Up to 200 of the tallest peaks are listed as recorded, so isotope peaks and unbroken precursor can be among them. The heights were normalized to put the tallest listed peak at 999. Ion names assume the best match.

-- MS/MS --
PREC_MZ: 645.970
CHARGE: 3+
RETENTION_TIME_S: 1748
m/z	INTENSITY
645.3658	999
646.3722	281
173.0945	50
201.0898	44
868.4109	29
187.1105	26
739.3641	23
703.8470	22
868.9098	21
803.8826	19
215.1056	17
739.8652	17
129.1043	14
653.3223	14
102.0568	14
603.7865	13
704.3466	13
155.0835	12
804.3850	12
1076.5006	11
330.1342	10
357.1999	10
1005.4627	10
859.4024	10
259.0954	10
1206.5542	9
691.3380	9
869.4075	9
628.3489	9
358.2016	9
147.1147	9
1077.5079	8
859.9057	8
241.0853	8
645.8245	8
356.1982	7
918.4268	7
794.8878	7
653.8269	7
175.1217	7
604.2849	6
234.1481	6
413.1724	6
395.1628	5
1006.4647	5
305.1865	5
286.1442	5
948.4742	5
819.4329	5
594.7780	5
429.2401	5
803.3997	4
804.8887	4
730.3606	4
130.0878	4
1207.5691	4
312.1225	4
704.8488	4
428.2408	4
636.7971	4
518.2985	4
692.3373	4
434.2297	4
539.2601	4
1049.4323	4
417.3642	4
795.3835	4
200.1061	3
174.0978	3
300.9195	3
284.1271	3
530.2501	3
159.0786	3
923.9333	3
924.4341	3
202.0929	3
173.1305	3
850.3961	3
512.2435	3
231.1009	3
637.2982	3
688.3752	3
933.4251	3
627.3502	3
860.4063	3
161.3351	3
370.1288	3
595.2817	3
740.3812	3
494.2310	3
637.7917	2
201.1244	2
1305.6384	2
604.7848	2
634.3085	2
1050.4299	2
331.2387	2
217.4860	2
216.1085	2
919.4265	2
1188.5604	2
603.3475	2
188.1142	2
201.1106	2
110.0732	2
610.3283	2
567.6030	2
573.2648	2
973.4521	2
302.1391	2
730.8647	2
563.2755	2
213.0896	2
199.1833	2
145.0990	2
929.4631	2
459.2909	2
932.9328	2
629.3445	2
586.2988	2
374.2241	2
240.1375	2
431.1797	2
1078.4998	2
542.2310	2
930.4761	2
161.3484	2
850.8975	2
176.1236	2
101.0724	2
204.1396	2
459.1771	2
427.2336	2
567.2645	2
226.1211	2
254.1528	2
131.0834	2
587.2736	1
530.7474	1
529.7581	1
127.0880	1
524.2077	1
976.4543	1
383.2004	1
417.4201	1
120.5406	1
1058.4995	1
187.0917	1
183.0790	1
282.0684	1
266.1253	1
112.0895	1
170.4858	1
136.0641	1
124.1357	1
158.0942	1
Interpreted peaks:
147.1147,y1
234.1481,y2
305.1865,y3
434.2297,y4
563.2755,y5
634.3085,y6
691.3380,y7
819.4329,y8
948.4742,y9
539.2601,y10++
1206.5542,y11
603.7865,y11++
1305.6384,y12
653.3223,y12++
703.8470,y13++
739.3641,y14++
803.8826,y15++
868.4109,y16++
932.9328,y17++
201.0898,b2
330.1342,b3
459.1771,b4
129.1043,y1-H2O
130.0878,y1-NH3
1188.5604,y11-H2O
594.7780,y11-H2O++
730.3606,y14-H2O++
794.8878,y15-H2O++
859.4024,y16-H2O++
923.9333,y17-H2O++
183.0790,b2-H2O
312.1225,b3-H2O
173.0945,a2
302.1391,a3
131.0834,internal AS-CO
159.0786,internal AS
173.1305,internal TV-CO
201.1244,internal TV
231.1009,internal EE-CO
241.0853,internal EE-H2O
259.0954,internal EE
102.0568,Imm-E
174.0978,a2 isotope
202.0929,b2 isotope
595.2817,y11-H2O++ isotope
604.2849,y11++ isotope
604.7848,y11++ 2nd isotope
653.8269,y12++ isotope
692.3373,y7 isotope
704.3466,y13++ isotope
704.8488,y13++ 2nd isotope
730.8647,y14-H2O++ isotope
739.8652,y14++ isotope
795.3835,y15-H2O++ isotope
804.3850,y15++ isotope
804.8887,y15++ 2nd isotope
859.9057,y16-H2O++ isotope
860.4063,y16-H2O++ 2nd isotope
868.9098,y16++ isotope
869.4075,y16++ 2nd isotope
924.4341,y17-H2O++ isotope
Top candidate: AEEEATVEEEKGAEEASK
Reliability: high, 99%
Mods: none; Monoisotopic mass: 1934.8593 Da; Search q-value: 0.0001; From protein: ATP-dependent zinc metalloprotease FtsH (ftsH, A0AAW9K6C1); Position in protein: 681-698; Order taken from the database: none

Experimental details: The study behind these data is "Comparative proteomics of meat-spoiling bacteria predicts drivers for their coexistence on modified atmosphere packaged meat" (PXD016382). The sample: material: bacterial cells; medium: meat simulation medium; time: exponential growth phase. Protease used: trypsin. MS instrument: Q Exactive HF-X | fragmentation: HCD.